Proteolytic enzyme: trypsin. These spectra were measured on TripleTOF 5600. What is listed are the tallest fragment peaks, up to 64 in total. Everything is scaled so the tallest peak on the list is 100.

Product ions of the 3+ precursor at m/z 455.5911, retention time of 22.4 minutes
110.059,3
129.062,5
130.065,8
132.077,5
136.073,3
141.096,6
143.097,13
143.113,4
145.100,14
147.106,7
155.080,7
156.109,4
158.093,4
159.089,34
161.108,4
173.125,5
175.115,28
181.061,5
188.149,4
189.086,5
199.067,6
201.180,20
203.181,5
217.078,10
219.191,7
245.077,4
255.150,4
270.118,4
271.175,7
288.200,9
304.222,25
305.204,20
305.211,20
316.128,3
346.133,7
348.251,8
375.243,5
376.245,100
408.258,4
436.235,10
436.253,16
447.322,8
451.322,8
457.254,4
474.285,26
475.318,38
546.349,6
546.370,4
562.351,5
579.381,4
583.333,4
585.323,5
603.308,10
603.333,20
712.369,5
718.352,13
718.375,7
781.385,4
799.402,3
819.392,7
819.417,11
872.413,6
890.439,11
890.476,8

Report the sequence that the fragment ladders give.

Taking the precursor at m/z 455.5911 with its charge of 3+, we get a neutral mass of 1363.751 Da.

y ions, from the C-terminus, starting at water plus a proton (19.018):
y2 288.200: +269.182 = a mass that would fit L/I + R
y3 474.285: +186.085 = W
y4 603.333: +129.048 = E
y5 718.352: +115.019 = D
y6 819.392: +101.040 = T
y7 890.439: +71.047 = A
The gap from the last y ion to the whole peptide (MH+) is 474.32, which corresponds to a mass that would fit A + V, or G + L/I, after taking off the terminal +304.21

Starting from a proton (1.007), the b series reads from the N-terminus:
b1 376.245: +375.238 = A with the terminal +304.21
b2 475.318: +99.073 = V
b3 546.349: +71.031 = A

These steps get as far as (itraq8)-AVATDEW{269.182}, leaving the gaps open.

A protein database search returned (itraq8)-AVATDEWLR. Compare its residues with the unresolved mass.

Gap 269.182 -> LR (269.185)
Its calculated mass is 1363.740 Da, and the precursor gives 1363.751.

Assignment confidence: 99%
Peak annotations: y2 +LR 288.200, y3 +W 474.285, y4 +E 603.333, y5 +D 718.352, y6 +T 819.392, y7 +A 890.439, b1 +(itraq8)-A 376.245, b2 +V 475.318, b3 +A 546.349, y1-17 158.093, y2-17 271.175, y3-17 457.254, y4-18 585.323, y7-18 872.413, a1 348.251, a2 447.322, tag ion 305.211